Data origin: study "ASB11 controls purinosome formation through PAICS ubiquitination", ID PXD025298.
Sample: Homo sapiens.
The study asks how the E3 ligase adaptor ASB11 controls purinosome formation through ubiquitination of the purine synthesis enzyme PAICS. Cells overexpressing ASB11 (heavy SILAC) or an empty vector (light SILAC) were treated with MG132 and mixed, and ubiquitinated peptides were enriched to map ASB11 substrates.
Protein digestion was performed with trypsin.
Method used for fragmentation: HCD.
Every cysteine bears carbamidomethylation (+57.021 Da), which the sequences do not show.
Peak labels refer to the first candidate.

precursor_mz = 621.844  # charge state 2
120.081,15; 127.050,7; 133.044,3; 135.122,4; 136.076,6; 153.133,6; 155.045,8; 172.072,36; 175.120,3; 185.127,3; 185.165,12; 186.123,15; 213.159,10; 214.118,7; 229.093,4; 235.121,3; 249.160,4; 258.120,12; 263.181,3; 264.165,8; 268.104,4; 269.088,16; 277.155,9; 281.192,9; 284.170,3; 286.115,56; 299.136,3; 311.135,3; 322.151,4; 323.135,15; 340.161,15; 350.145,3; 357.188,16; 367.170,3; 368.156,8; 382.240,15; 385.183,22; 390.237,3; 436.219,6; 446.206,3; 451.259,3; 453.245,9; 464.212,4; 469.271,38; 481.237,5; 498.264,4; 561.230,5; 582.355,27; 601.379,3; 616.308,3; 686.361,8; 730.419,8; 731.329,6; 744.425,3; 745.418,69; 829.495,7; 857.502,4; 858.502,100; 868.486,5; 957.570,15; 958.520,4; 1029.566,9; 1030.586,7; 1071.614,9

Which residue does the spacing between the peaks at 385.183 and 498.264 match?
Between the peaks lies a gap of 113.081, matching leucine or isoleucine (L/I), for which the residue mass is 113.084.

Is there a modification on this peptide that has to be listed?
Yep: a heavy SILAC label on K11.

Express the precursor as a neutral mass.
The neutral mass is 1241.673 Da, from (m/z − 1.00728) × 2.

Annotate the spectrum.
135.12 [y1-H2O]; 136.08 [Y immonium]; 153.13 [y1]; 155.05 [b2-NH3]; 172.07 [b2]; 185.17 [internal-VL-CO]; 186.12 [internal-NV-CO]; 213.16 [internal-VL]; 214.12 [internal-NV]; 229.09 [internal-NN]; 249.16 [internal-LY-CO]; 258.12 [a3]; 263.18 [y2-H2O]; 264.17 [y2-NH3]; 268.10 [b3-H2O]; 269.09 [b3-NH3]; 277.16 [internal-LY]; 281.19 [y2]; 286.12 [b3]; 357.19 [a4]; 367.17 [b4-H2O]; 368.16 [b4-NH3]; 382.24 [y3]; 385.18 [b4]; 390.24 [internal-LYI]; 451.26 [y4-H2O]; 469.27 [y4]; 481.24 [b5-NH3]; 498.26 [b5]; 582.36 [y5]; 745.42 [y6]; 858.50 [y7]; 957.57 [y8]; 1071.61 [y9]

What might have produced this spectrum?
GNNVLYISTQK(+6.02) (prob. 99%)